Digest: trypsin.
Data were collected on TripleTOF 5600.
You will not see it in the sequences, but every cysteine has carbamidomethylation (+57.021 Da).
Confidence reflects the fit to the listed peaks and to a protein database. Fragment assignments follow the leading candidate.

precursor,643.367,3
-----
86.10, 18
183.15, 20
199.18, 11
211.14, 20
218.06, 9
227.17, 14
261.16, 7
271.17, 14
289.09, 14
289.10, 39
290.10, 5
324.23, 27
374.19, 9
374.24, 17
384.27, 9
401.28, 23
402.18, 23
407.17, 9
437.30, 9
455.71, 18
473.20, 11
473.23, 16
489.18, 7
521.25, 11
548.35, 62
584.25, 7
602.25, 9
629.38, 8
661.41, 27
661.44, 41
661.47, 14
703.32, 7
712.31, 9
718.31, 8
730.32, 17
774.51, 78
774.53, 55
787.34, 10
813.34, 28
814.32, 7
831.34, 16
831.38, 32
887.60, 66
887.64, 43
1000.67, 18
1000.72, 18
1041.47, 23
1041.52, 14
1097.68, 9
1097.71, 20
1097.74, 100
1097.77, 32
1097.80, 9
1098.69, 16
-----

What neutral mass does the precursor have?
By the relation M = (m/z − 1.00728) × 3, M is 1927.079 Da.

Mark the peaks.
m/z 86.10: imm L/I
m/z 199.18: internal IL-CO
m/z 211.14: internal PI
m/z 218.06: b2+
m/z 227.17: internal IL
m/z 261.16: internal LF
m/z 271.17: y2-NH3+
m/z 289.10: b3+
m/z 324.23: internal PIL
m/z 374.19: a4+
m/z 374.24: internal LLF
m/z 401.28: y3+
m/z 402.18: b4+
m/z 548.35: y4+
m/z 584.25: b6-H2O+
m/z 661.44: y5+
m/z 712.31: b7-H2O+
m/z 730.32: b7+
m/z 774.53: y6+
m/z 813.34: b8-H2O+
m/z 831.38: b8+
m/z 887.60: y7+
m/z 1041.52: b10+
m/z 1097.74: y9+

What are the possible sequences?
1) CGAIAEQTPILLLFLLR [99%]